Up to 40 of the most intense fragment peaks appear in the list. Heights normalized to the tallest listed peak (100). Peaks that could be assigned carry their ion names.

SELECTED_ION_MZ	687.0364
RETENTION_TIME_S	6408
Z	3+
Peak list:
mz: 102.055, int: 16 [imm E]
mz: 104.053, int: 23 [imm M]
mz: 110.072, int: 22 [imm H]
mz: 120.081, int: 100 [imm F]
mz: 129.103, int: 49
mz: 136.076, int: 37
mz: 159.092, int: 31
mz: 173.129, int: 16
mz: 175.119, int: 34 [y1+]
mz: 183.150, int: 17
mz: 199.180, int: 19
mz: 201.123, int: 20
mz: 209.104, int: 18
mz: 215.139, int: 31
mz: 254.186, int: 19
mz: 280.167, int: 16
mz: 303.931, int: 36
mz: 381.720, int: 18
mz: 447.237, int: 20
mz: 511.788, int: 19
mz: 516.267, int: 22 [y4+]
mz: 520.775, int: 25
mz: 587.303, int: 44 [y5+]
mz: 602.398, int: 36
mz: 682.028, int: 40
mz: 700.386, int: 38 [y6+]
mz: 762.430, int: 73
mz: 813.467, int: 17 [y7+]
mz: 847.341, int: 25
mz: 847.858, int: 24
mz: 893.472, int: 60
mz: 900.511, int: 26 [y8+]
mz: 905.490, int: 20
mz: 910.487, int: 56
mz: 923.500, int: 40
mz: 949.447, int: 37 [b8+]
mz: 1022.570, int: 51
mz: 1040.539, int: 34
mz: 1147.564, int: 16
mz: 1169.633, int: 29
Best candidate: KMDEQGFLPISLIAGFHR - 90%
Mods: none
Elemental formula: C94H147N25O25S
Matched intensity: 30%
Bonds covered: 7 of 17
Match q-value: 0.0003
Protein match: La ribonucleoprotein 1B (Larp1b, F6U5V1)
Location: 447-464
Taxon: Mus musculus
Order not fixed by the main ion series: K1-L8, P9-I10, G15-H17

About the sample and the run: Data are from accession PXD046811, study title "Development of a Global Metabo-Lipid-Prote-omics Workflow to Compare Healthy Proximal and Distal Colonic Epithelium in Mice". Sample from Mus musculus. Sample details: genotype: wild type; health: healthy. The protein sample was treated with trypsin for digestion. Recorded with HCD fragmentation (instrument: Q Exactive HF-X).